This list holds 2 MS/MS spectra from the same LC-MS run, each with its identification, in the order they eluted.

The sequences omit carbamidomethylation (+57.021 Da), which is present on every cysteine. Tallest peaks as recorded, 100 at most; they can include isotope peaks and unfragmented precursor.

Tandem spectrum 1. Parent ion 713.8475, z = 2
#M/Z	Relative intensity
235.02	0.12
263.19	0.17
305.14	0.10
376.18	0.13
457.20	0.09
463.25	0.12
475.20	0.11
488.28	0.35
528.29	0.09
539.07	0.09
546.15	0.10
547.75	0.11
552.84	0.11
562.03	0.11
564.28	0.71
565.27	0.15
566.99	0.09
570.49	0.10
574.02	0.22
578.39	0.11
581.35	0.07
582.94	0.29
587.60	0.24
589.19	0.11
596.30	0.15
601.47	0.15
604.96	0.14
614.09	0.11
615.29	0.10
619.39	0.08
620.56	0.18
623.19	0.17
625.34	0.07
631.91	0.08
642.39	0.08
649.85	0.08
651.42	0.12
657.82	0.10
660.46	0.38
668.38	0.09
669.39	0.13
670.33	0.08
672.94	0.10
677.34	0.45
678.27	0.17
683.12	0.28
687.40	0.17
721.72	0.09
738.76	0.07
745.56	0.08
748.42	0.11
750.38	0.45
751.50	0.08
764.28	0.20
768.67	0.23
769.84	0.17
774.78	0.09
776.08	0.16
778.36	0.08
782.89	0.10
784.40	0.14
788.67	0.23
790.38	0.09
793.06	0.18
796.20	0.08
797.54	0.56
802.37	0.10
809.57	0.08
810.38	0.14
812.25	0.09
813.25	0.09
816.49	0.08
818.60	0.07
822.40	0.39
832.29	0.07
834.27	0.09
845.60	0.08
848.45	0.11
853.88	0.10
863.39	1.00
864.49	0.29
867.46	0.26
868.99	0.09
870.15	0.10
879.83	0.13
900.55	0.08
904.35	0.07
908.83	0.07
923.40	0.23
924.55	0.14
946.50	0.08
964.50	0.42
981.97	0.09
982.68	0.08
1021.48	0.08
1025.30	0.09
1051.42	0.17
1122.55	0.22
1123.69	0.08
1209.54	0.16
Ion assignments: y3 +SQA (305.14), y5 +GT (463.25), y6 +T (564.28), y7 +I (677.34), y9 +N[+0.9840]M (923.40), y10 +K (1051.42), y11++ +I (582.94), b2 +DF (263.19), b3 +I (376.18), b5 +KN[+0.9840] (619.39), b6 +M (750.38), b7 +I (863.39), b8 +T (964.50), b9 +G (1021.48), b10 +T (1122.55), b11 +S (1209.54), y8-H2O (790.38), b8-H2O (946.50), a2 (235.02), y6 13C (565.27), y7 13C (678.27), b6 13C (751.50), b7 13C (864.49), y9 13C (924.55), b10 13C (1123.69)
Match: DFIKN[+0.9840]MITGTSQA
Conf.: very high
Other possibilities: none
Mods: deamidation on N5
Molecular formula: C61H99N15O22S
Calculated mass: 1425.6810 Da
Order taken from the database: D1-F2, Q12-A13

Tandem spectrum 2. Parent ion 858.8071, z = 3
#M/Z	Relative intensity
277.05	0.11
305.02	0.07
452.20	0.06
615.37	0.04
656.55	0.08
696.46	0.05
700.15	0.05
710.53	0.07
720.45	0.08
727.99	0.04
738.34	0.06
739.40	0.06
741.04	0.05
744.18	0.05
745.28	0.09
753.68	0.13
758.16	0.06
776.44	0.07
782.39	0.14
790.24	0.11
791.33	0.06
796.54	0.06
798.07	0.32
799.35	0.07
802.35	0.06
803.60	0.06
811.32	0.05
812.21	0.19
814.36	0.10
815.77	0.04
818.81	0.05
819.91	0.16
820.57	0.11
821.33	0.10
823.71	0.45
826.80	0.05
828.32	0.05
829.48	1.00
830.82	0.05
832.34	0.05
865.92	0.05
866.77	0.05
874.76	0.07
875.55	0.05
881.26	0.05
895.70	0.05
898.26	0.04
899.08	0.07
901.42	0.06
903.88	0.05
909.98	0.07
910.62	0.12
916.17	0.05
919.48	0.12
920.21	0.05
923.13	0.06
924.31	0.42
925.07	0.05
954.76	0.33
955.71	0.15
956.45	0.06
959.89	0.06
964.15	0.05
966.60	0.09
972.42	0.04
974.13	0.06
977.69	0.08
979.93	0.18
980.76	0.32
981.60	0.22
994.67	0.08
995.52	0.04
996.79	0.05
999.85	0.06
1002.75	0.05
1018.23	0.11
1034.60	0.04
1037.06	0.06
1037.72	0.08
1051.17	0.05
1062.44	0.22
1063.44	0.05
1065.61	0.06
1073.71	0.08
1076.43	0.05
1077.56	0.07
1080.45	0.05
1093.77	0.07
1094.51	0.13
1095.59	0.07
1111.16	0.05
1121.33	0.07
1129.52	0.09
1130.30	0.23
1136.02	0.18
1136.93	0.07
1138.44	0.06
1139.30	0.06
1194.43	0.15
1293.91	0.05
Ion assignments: y7 (615.37), y9 +AI (799.35), y15++ (741.04), y16++ +N (798.07), y18++ +LE (919.48), y19++ +A (954.76), y21++ +SK (1062.44), y22++ +F (1136.02), y23+++ +Y (812.21), b2 +[+26.0157]-DY (305.02), b3 +F (452.20), b6 +SKA (738.34), b9 +LEN (1094.51), b16++ (924.31), b17++ +I (980.76), b21++ (1129.52), b21+++ (753.68), b23+++ +KV (829.48), y9-NH3 (782.39), b6-H2O (720.45), a2 (277.05), b9 13C (1095.59)
Match: [+26.0157]-DYFSKALENPARPFLAILGGAKVA
Conf.: high
Other possibilities: none
Mods: an acetaldehyde adduct on the N-terminus
Calculated mass: 2573.4006 Da
Source protein: Phosphoglycerate kinase (pgk1, O60101)
Position in protein: 192-215
Species: Schizosaccharomyces pombe
Order taken from the database: S4-K5, L7-E8, P10-L15, L18-A21, K22-V23

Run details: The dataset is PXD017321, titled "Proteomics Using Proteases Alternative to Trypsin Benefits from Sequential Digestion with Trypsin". Source species: Schizosaccharomyces pombe OY26. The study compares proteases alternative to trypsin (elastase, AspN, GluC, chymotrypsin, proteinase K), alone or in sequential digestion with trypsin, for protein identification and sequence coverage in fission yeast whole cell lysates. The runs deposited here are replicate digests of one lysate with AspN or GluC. Sample details: strain: oy26; material: whole cell lysate; extract: in-gel digest with AspN. Digestion of the proteins employed Asp-N. The spectra come from LTQ Orbitrap Elite, and fragmentation was by CID. MS2 resolution: low (0.5 m/z tolerance).